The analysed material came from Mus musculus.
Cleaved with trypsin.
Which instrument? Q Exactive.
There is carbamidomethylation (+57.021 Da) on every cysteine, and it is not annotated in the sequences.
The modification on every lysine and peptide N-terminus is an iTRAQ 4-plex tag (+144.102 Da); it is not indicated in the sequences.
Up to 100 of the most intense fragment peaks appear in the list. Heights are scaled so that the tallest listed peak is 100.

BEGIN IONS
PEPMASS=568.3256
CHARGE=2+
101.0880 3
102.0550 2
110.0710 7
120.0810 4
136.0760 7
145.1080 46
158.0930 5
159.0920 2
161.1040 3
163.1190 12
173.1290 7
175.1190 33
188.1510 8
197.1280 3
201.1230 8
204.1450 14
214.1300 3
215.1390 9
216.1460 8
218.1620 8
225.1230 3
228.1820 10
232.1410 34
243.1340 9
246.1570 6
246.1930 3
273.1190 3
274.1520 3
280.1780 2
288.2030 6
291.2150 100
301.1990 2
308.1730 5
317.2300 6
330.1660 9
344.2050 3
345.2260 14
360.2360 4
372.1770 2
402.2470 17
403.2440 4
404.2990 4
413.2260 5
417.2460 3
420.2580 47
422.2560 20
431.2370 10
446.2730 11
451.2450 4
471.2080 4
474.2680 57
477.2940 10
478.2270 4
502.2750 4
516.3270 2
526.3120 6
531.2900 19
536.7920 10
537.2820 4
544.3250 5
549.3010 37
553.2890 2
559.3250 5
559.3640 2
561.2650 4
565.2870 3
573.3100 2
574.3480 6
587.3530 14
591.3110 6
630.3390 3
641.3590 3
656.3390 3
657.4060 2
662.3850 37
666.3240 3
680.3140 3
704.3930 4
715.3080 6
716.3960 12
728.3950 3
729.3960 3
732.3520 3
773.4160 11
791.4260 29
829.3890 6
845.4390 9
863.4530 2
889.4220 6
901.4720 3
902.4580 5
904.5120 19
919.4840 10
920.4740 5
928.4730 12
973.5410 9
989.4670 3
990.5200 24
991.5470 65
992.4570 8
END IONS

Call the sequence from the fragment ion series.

Taking the precursor at m/z 568.3256 with its charge of 2+, we get a neutral mass of 1134.637 Da.

Beginning at water plus a proton (19.018), read the y ions from the C-terminus:
y1 291.2150: +272.1972 = K(+144.10)
y2 420.2580: +129.0430 = E
y3 549.3010: +129.0430 = E
y4 662.3850: +113.0840 = L/I
y5 791.4260: +129.0410 = E
y6 904.5120: +113.0860 = L/I
MH+ minus the last y ion: 231.13 = S with the terminal +144.10

Take a proton (1.007) as the start and read the b series from the N-terminus:
b1 232.1410: +231.1337 = S with the terminal +144.10
b2 345.2260: +113.0850 = L/I
b3 474.2680: +129.0420 = E
b4 587.3530: +113.0850 = L/I
b5 716.3960: +129.0430 = E
b6 845.4390: +129.0430 = E
Beyond the last b ion, up to the whole peptide (MH+, less water): 272.19 = K(+144.10)

We match the spectrum to SLEIEEK, calculated mass 1134.638 Da. Note that the steps do not separate L from I.

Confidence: 0.99
Assigned peaks: 102.0550 is imm E; 145.1080 is cleaved tag; 204.1450 is a1; 215.1390 is internal LE-CO; 225.1230 is internal LE-H2O; 232.1410 is b1; 243.1340 is internal LE; 291.2150 is y1; 317.2300 is a2; 345.2260 is b2; 372.1770 is internal EIE; 402.2470 is y2-H2O; 420.2580 is y2; 446.2730 is a3; 474.2680 is b3; 531.2900 is y3-H2O; 549.3010 is y3; 559.3250 is precursor-H2O(2+); 587.3530 is b4; 662.3850 is y4; 716.3960 is b5; 773.4160 is y5-H2O; 791.4260 is y5; 845.4390 is b6; 904.5120 is y6